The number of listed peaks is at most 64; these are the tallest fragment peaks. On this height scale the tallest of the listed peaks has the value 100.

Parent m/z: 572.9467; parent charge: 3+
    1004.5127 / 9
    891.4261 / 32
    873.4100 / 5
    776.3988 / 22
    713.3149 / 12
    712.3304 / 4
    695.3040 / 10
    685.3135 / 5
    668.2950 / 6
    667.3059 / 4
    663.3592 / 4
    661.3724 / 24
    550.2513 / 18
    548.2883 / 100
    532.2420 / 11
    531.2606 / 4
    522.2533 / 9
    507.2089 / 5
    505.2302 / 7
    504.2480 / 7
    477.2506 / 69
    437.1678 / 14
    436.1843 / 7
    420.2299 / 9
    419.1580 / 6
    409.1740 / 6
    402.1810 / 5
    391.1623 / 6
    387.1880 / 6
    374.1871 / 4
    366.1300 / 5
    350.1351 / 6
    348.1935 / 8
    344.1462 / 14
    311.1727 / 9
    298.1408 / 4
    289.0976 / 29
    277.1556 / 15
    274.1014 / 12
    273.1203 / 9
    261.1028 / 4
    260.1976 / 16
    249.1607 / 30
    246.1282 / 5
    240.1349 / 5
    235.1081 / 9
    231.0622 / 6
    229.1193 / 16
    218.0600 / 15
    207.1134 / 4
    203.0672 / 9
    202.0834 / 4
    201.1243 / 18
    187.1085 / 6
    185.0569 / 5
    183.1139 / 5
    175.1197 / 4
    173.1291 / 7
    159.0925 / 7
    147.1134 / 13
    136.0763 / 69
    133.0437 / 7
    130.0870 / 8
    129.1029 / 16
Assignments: {"y1-H2O": 129.1029, "y1-NH3": 130.0870, "Imm-C(cam)": 133.0437, "Imm-Y": 136.0763, "y1": 147.1134, "internal-SN[Deamidated]-H2O": 185.0569, "internal-LN[Deamidated]-CO": 201.1243, "internal-SN[Deamidated]": 203.0672, "internal-AY-CO": 207.1134, "internal-GC[Carbamidomethyl]": 218.0600, "internal-LN[Deamidated]": 229.1193, "internal-N[Deamidated]D": 231.0622, "internal-AY": 235.1081, "a2": 249.1607, "y2": 260.1976, "b2": 277.1556, "internal-AGC[Carbamidomethyl]": 289.0976, "internal-LN[Deamidated]D": 344.1462, "internal-AYL": 348.1935, "internal-N[Deamidated]AY": 350.1351, "internal-YSN[Deamidated]": 366.1300, "internal-LAGC[Carbamidomethyl]": 402.1810, "y3": 420.2299, "internal-YSN[Deamidated]A": 437.1678, "y4": 477.2506, "internal-YLN[Deamidated]D": 507.2089, "y5-NH3": 531.2606, "b5-H2O": 532.2420, "y5": 548.2883, "b5": 550.2513, "y6": 661.3724, "b6-H2O": 695.3040, "y13-NH3^2": 712.3304, "b6": 713.3149, "y7": 776.3988, "y8-H2O": 873.4100, "y8": 891.4261, "y9": 1004.5127}
Best hit: LYSN[Deamidated]AYLN[Deamidated]DLAGC[Carbamidomethyl]IK
Estimated confidence: 95%
Close rivals: none close
Modifications: deamidation on N4, deamidation on N8 and carbamidomethylation on C13; Chemical formula: C76H117N17O26S; Calculated monoisotopic mass: 1715.8076 Da; Error: +6.2 ppm; Intensity explained: 81%; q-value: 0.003; Protein match: Aldehyde dehydrogenase 1A1 (ALDH1A1, P00352); Protein positions: 114-128; Taxon: Homo sapiens; Observed mass: 1715.818 Da

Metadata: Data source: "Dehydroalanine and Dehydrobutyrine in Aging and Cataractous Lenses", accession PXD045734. Organism of origin: Homo sapiens. Conditions of this sample: material: lens fiber cells; extract: urea-insoluble fraction; lens region: outer nucleus. Enzyme: trypsin. Instrument = Q Exactive; fragmentation = HCD.